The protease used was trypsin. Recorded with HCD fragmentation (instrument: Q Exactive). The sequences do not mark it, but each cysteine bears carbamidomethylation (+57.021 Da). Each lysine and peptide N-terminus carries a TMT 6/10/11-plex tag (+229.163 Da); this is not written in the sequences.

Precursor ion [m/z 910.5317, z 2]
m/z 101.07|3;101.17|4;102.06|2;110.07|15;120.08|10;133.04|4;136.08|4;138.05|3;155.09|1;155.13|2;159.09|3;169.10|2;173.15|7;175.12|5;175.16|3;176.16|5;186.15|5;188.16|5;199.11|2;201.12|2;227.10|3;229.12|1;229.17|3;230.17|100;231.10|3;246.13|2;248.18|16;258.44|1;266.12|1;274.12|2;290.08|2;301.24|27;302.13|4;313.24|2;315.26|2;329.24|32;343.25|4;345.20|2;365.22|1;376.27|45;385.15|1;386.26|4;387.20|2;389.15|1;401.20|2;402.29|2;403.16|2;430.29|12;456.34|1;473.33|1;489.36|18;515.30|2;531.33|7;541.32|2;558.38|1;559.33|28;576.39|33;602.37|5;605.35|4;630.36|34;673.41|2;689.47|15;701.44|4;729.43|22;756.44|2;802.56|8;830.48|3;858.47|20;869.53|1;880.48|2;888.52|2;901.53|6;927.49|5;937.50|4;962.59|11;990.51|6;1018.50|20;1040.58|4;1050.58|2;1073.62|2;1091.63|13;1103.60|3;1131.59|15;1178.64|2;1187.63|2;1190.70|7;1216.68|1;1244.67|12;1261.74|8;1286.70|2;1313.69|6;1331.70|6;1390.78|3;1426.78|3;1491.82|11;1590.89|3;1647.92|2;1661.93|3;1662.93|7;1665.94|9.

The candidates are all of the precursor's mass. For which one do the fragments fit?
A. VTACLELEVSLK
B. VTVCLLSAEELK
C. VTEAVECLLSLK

Pick C, VTEAVECLLSLK. The counts of b and y ions that match are 9 for A, 8 for B and 21 for C.

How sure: 0.99
Fragment ions: intact tag 230.17, y_1 376.27, b_4 630.36, y_3 576.39, b_1 329.24, b_3 559.33, a_1 301.24, b_5 729.43, b_6 858.47, b_7 1018.50, y_2 489.36, y_4 689.47, b_8 1131.59, y_7 1091.63, b_9 1244.67, b_2 430.29, y_11 1491.82, y_6 962.59, y_5 802.56, y_9 1261.74, a_3 531.33, y_8 1190.70, b_10-H2O 1313.69, a_7 990.51, parent-H2O^2 901.53, b_10 1331.70, a_4 602.37, a_5 701.44, internal TEA 302.13, imm C(cam) 133.04, a_8 1103.60, b_11-H2O 1426.78, y_10 1390.78, a_6 830.48, internal TE 231.10, a_2 402.29, b_3-H2O 541.32, y_7-H2O 1073.62, imm E 102.06, internal EC 290.08, internal ECL 403.16, internal CL 274.12, internal TEAV 401.20, internal LS 201.12, internal CL-CO 246.13, internal CLL 387.20, internal ECL-H2O 385.15, y_3-H2O 558.38, a_9 1216.68, internal VEC 389.15, internal VE 229.12